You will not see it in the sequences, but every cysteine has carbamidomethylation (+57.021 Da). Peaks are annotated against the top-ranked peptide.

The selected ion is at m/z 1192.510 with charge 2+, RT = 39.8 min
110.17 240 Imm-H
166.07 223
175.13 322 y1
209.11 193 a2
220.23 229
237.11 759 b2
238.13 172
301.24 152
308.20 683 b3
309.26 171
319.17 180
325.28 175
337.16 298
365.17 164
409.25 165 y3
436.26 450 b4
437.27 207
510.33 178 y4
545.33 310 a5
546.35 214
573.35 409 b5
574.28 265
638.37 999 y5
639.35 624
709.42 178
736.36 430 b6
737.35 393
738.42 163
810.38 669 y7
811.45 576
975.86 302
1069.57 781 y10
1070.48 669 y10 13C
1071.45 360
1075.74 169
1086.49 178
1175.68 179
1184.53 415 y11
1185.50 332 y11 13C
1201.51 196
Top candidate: VHAQHYFSDDN[Deamidated]GSDGDKTYAR
Probability correct: 90%
Modifications: deamidation on N11
Chemical formula: C101H142N30O38
Calculated mass: 2383.0101 Da
Matched intensity: 58%
Precursor neutral mass: 2383.005 Da
Stretches of unproven order: V1-H2, F7-D10, G12-D14, G15-D16, Y19-A20

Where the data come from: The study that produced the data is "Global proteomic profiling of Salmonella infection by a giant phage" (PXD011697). The sample: organism: Salmonella enterica serovar Typhimurium; material: cells; medium: M9CA medium with glucose. Digestion of the proteins employed trypsin. Acquired on Orbitrap Fusion Lumos. Fragment tolerance: 0.5 m/z.